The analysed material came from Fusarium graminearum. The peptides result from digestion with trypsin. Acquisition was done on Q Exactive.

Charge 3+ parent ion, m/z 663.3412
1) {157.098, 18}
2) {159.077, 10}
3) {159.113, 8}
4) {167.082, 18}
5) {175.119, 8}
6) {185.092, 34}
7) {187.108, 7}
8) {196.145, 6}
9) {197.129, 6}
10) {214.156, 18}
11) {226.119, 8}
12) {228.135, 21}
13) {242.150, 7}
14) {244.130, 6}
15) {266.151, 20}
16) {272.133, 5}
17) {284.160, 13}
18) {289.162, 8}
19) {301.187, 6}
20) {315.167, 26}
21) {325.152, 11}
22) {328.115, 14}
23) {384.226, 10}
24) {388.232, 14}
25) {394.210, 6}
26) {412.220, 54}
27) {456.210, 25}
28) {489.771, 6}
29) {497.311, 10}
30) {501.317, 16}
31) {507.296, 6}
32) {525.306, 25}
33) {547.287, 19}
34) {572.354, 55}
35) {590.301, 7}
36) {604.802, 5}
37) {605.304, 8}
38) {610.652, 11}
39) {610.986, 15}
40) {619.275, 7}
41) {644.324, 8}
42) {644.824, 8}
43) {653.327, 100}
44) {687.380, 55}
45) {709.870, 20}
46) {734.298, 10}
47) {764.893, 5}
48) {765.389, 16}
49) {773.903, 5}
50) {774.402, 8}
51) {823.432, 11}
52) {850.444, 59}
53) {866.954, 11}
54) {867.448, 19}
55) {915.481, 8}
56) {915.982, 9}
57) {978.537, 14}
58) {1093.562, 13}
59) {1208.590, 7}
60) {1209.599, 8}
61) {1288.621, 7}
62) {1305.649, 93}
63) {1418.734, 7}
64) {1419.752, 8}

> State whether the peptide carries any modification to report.
No, none to report.

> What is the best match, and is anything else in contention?
1. ASPSVQIPDDKYDALVNR 0.99

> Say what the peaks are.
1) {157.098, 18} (int(SP-CO))
2) {159.077, 10} (b2)
3) {159.113, 8} (int(SV-CO))
4) {167.082, 18} (int(SP-H2O))
5) {175.119, 8} (y1)
6) {185.092, 34} (int(SP))
7) {187.108, 7} (int(SV))
8) {196.145, 6} (?)
9) {197.129, 6} (?)
10) {214.156, 18} (int(QI-CO))
11) {226.119, 8} (?)
12) {228.135, 21} (a3)
13) {242.150, 7} (int(QI))
14) {244.130, 6} (int(DK))
15) {266.151, 20} (int(PSV-H2O))
16) {272.133, 5} (y2-NH3)
17) {284.160, 13} (int(PSV))
18) {289.162, 8} (y2)
19) {301.187, 6} (?)
20) {315.167, 26} (int(SVQ))
21) {325.152, 11} (b4-H2O)
22) {328.115, 14} (int(PDD))
23) {384.226, 10} (?)
24) {388.232, 14} (y3)
25) {394.210, 6} (?)
26) {412.220, 54} (int(PSVQ))
27) {456.210, 25} (int(PDDK))
28) {489.771, 6} (y8++)
29) {497.311, 10} (?)
30) {501.317, 16} (y4)
31) {507.296, 6} (?)
32) {525.306, 25} (int(PSVQI))
33) {547.287, 19} (y9++)
34) {572.354, 55} (y5)
35) {590.301, 7} (?)
36) {604.802, 5} (y10++)
37) {605.304, 8} (y10++ iso1)
38) {610.652, 11} (y16+++)
39) {610.986, 15} (y16+++ iso1)
40) {619.275, 7} (int(PDDKY))
41) {644.324, 8} (y11-H2O++)
42) {644.824, 8} (y11-H2O++ iso1)
43) {653.327, 100} (y11++)
44) {687.380, 55} (y6)
45) {709.870, 20} (y12++)
46) {734.298, 10} (int(PDDKYD))
47) {764.893, 5} (y13-H2O++)
48) {765.389, 16} (y13-NH3++)
49) {773.903, 5} (y13++)
50) {774.402, 8} (y13++ iso1)
51) {823.432, 11} (y14++)
52) {850.444, 59} (y7)
53) {866.954, 11} (y15++)
54) {867.448, 19} (y15++ iso1)
55) {915.481, 8} (y16++)
56) {915.982, 9} (y16++ iso1)
57) {978.537, 14} (y8)
58) {1093.562, 13} (y9)
59) {1208.590, 7} (y10)
60) {1209.599, 8} (y10 iso1)
61) {1288.621, 7} (y11-NH3)
62) {1305.649, 93} (y11)
63) {1418.734, 7} (y12)
64) {1419.752, 8} (?)